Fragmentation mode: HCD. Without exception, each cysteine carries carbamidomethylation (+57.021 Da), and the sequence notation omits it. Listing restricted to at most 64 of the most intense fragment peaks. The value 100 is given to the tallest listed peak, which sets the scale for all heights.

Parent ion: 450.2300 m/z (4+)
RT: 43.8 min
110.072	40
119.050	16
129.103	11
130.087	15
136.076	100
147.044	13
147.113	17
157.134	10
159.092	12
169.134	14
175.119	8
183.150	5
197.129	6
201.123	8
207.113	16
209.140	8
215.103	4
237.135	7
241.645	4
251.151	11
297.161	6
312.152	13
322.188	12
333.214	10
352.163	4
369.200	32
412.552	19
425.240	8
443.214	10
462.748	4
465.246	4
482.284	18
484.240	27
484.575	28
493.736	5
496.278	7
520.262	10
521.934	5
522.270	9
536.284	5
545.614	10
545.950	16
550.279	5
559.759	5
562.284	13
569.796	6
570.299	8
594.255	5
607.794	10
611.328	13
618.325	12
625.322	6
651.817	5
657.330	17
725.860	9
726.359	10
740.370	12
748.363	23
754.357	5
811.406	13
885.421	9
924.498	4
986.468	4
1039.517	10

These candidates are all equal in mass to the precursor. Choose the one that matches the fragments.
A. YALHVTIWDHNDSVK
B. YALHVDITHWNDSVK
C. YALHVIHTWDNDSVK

YALHVDITHWNDSVK, choice B. Looking at matched b and y ions, we get 10 for A, 15 for B and 9 for C.

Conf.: 99%
Explained peaks: y1 +K (147.113), y3 +SV (333.214), y5 +ND (562.284), y6 +W (748.363), y7 +H (885.421), y7++ (443.214), y8 +T (986.468), y8++ (493.736), y9++ +I (550.279), y10++ +D (607.794), y11++ +V (657.330), y12++ +H (725.860), y12+++ (484.240), y13+++ +L (521.934), y14+++ +A (545.614), y1-H2O (129.103), y1-NH3 (130.087), a2 (207.113), internal HV-CO (209.140), internal VD (215.103), internal HV (237.135), internal LH (251.151), internal ALH (322.188), internal HVD (352.163), internal LHVD (465.246), immonium H (110.072), immonium Y (136.076), immonium W (159.092), y12+++ 13C (484.575), y14+++ 13C (545.950), y12++ 13C (726.359)